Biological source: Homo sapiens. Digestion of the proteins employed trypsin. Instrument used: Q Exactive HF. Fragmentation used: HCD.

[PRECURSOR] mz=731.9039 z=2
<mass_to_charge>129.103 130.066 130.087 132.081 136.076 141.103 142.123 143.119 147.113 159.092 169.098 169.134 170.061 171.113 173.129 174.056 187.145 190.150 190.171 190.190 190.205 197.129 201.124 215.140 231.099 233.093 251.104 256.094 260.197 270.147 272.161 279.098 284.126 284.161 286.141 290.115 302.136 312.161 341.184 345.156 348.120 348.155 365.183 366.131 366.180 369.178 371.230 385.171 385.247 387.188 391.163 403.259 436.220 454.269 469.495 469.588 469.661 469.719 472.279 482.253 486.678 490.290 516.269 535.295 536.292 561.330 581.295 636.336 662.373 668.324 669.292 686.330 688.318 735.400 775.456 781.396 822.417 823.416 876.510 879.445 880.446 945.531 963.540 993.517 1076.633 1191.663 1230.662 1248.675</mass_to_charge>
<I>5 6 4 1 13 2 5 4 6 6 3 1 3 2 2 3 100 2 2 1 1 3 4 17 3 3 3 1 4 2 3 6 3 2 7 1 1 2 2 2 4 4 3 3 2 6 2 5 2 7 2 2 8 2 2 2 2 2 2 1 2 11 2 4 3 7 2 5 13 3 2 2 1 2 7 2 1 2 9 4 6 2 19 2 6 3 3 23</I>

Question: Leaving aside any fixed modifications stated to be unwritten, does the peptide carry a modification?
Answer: Yes, the peptide has methylation on E12.

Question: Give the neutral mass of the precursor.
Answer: 1461.793 Da, where the mass equals 2 times (m/z − 1.00728).

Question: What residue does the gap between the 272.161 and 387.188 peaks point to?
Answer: Taking the difference yields 115.027, in agreement with aspartate (D), residue mass 115.027.

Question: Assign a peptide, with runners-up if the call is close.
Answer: TIGDLSTLTASE[Methyl]IK
Probability: 90%

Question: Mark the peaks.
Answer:
147.11,y1
260.20,y2
403.26,y3
490.29,y4
561.33,y5
662.37,y6
775.46,y7
876.51,y8
963.54,y9
1076.63,y10
1191.66,y11
1248.68,y12
215.14,b2
272.16,b3
387.19,b4
129.10,y1-H2O
130.09,y1-NH3
385.25,y3-H2O
472.28,y4-H2O
945.53,y9-H2O
1230.66,y12-H2O
197.13,b2-H2O
369.18,b4-H2O
187.15,a2
143.12,int(IG-CO)
171.11,int(IG)
173.13,int(LS-CO)
201.12,int(LS)
231.10,int(SE[Methyl])
284.13,int(ASE[Methyl]-H2O)
286.14,int(IGD)
302.14,int(ASE[Methyl])